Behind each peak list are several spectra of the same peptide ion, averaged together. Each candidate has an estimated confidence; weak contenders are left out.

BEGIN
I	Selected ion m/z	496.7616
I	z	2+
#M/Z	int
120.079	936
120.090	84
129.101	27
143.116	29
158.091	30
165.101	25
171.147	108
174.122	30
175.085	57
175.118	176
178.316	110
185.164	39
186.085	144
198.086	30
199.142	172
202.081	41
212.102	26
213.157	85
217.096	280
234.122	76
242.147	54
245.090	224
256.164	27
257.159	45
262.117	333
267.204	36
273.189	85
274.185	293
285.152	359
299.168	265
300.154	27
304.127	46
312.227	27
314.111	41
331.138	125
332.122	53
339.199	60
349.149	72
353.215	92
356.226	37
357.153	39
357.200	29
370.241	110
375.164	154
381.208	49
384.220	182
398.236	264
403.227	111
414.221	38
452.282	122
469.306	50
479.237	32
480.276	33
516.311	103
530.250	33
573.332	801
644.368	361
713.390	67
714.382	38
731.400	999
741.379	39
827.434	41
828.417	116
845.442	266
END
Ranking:
#1 FNSAGLEVR, 99%
PTMs: none
Molecular formula: C43H69N13O14
Theoretical neutral mass: 991.5087 Da
Intensity explained: 61%
Source protein: Aspartate aminotransferase (aspC, P00509)
Location: 137-145
Taxon: Escherichia coli
Peak identities: y7 731.400, immonium F 120.079, y5 573.332, y6 644.368, b2 262.117, y2 274.185, y8 845.442, b2-NH3 245.090, y1 175.118, b3-H2O 331.138, y8-NH3 828.417, y3 403.227, y4 516.311, a2 234.122, b3 349.149, y7-H2O 713.390, internal AGL 242.147, b3-NH3 332.122, y2-NH3 257.159, internal NS 202.081, y8-H2O 827.434, y7-H2O isotope 714.382, y8-H2O 2+ 414.221, y1-NH3 158.091, y7-H2O 2+ 357.200, internal GLE 300.154

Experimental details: The sample was prepared from Escherichia coli. Ions fragmented via HCD.